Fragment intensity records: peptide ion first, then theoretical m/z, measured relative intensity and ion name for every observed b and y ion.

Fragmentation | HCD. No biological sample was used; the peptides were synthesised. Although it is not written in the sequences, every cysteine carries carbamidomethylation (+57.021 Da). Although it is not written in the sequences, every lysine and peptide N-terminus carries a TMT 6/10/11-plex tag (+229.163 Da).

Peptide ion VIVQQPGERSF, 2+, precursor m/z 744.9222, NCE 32
166.086:3 = y1
253.118:6 = y2
329.239:97 = b1
409.219:26 = y3
442.323:68 = b2
538.262:4 = y4
541.391:52 = b3
595.283:5 = y5
618.867:41 = b9++
662.383:19 = b10++
669.450:56 = b4
692.336:61 = y6
797.508:94 = b5
820.395:23 = y7
948.453:36 = y8
951.582:5 = b7
1047.522:57 = y9
1080.625:15 = b8
1160.606:100 = y10

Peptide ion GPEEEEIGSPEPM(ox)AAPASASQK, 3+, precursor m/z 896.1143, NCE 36
287.192:2 = b1
376.276:9 = y1
459.266:8 = y7++
504.334:5 = y2
513.287:3 = b3
591.366:18 = y3
642.330:7 = b4
652.348:12 = y11++
662.403:9 = y4
749.435:17 = y5
771.372:12 = b5
820.473:6 = y6
900.415:29 = b6
917.525:100 = y7
988.562:9 = y8
1013.499:17 = b7
1059.600:8 = y9
1070.520:17 = b8
1157.552:30 = b9
1303.688:3 = y11
1383.648:29 = b11

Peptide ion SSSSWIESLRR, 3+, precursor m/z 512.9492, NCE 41
175.119:70 = y1
222.656:1 = y3++
266.172:22 = y4++
317.202:8 = b1
330.693:5 = y5++
331.220:3 = y2
387.235:5 = y6++
404.234:14 = b2
444.304:2 = y3
480.275:4 = y7++
491.266:39 = b3
523.791:3 = y8++
531.336:10 = y4
567.307:2 = y9++
578.298:100 = b4
610.823:4 = y10++
660.379:14 = y5
681.864:6 = b10++
764.378:32 = b5
773.463:6 = y6
877.462:5 = b6
959.542:2 = y7
1006.504:4 = b7
1093.536:2 = b8
1206.620:1 = b9

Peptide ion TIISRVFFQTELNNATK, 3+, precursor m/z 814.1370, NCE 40
331.218:39 = b1
376.276:93 = y1
400.763:20 = b5++
444.302:38 = b2
450.297:4 = b6++
477.323:62 = y2
523.832:8 = b7++
548.361:41 = y3
557.386:36 = b3
597.366:7 = b8++
644.418:12 = b4
661.395:20 = b9++
662.403:38 = y4
711.919:12 = b10++
776.446:100 = y5
800.519:7 = b5
832.982:16 = b12++
889.530:30 = y6
890.004:27 = b13++
942.512:5 = y14++
947.025:21 = b14++
982.544:5 = b15++
999.055:6 = y15++
1018.573:14 = y7
1033.068:3 = b16++
1046.656:6 = b7
1055.597:8 = y16++
1119.621:16 = y8
1193.724:11 = b8
1247.679:6 = y9
1321.783:7 = b9
1541.816:3 = y11
1551.873:9 = b11
1664.957:3 = b12
1779.000:4 = b13

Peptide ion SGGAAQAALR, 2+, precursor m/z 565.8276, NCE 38
175.119:100 = y1
288.203:6 = y2
317.202:16 = b1
430.277:5 = y4
431.245:5 = b3
502.282:20 = b4
573.319:26 = b5
701.378:36 = b6
757.432:4 = y8
772.415:32 = b7
814.453:23 = y9
843.452:42 = b8
956.536:13 = b9